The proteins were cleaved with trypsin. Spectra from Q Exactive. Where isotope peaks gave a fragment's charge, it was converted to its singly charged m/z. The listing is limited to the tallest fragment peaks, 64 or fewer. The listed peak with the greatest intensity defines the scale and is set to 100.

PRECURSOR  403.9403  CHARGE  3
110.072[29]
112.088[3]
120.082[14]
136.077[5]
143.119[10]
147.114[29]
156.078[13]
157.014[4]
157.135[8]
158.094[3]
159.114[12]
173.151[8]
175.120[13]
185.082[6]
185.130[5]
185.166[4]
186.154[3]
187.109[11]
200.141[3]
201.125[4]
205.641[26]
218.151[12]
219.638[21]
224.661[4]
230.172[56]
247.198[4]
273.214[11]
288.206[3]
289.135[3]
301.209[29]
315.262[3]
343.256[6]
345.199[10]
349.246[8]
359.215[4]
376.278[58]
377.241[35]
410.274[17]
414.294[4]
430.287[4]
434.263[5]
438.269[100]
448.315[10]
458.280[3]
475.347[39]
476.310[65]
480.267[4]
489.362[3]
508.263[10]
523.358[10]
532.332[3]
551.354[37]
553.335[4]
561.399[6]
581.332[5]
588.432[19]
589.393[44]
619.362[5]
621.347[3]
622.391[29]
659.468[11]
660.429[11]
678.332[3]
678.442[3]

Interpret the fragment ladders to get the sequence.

Precursor at m/z 403.9403 and 3+, hence neutral mass 1208.799 Da.

From the C-terminus, the y series, with water plus one proton (19.018) as its origin:
y1 376.278: +357.260 = K(+229.16)
y2 475.347: +99.069 = V
y3 588.432: +113.085 = L/I
y4 659.468: +71.036 = A
Subtract the last y ion from the whole peptide (MH+): 550.34 = an unresolved gap

Stepping through the b ions from the N-terminus, beginning from a proton (1.007):
b1 301.209: +300.202 = A with the terminal +229.16
b2 438.269: +137.060 = H
b3 551.354: +113.085 = L/I
b4 622.391: +71.037 = A
From the final b ion to the whole peptide (MH+ minus water): 569.40 = an unresolved gap

(tmt)-AHLALVK(tmt) is the matched peptide, and its calculated mass is 1208.801 Da. The mass differences alone cannot distinguish L from I.

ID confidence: 99%
What each peak is: 438.269 (b2+), 376.278 (y1+), 230.172 (tag ion), 475.347 (y2+), 551.354 (b3+), 622.391 (b4+), 110.072 (imm(H)), 301.209 (b1+), 219.638 (b2++), 588.432 (y3+), 410.274 (a2+), 273.214 (a1+), 659.468 (y4+), 523.358 (a3+), 157.135 (int LA-CO), 185.130 (int LA)